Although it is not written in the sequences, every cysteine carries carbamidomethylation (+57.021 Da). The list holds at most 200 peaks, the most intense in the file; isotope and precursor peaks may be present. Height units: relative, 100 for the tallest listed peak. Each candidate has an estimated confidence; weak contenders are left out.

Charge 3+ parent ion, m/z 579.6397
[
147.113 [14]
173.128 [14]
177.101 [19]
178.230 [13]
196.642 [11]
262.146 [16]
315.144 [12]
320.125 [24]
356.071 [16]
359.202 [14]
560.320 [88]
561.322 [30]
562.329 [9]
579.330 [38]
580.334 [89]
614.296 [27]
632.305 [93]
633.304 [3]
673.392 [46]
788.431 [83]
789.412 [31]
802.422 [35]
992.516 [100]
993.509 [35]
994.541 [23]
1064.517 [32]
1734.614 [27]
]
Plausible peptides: {"KEICTLGFDLWQVK": "99%"}
Modifications: only the fixed ones
Formula: C80H125N19O22S
Mass error: +0.3 ppm
Intensity explained: 63%
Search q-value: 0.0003
Protein match: Calreticulin (Calr, P29413)
Peak assignments: y8 at 992.52, b5 at 632.31, y4 at 560.32, y6 at 788.43, y5 at 673.39, b7 at 802.42, b9 at 1064.52, y4 M+1 at 561.32, b5-H2O at 614.30, internal GFD at 320.13, y1 at 147.11, internal WQ at 315.14, y4 M+2 at 562.33, b5 M+1 at 633.30

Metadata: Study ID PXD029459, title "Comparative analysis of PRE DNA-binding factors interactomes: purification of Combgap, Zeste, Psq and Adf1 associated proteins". Sample species: Drosophila melanogaster. Affinity purification coupled to mass spectrometry was used to identify proteins associated with four Polycomb Response Element DNA-binding factors (Combgap, Psq, Zeste and Adf1) in Drosophila. Nuclear extracts from S2 cells were immunoprecipitated with polyclonal antibodies against each factor or with non-immune rabbit IgG as a control, each in triplicate. Conditions of this sample: strain: S2 cells; material: nuclear extract; extract: immunoprecipitation eluate. Enzyme: trypsin. Recorded on Orbitrap Fusion Lumos.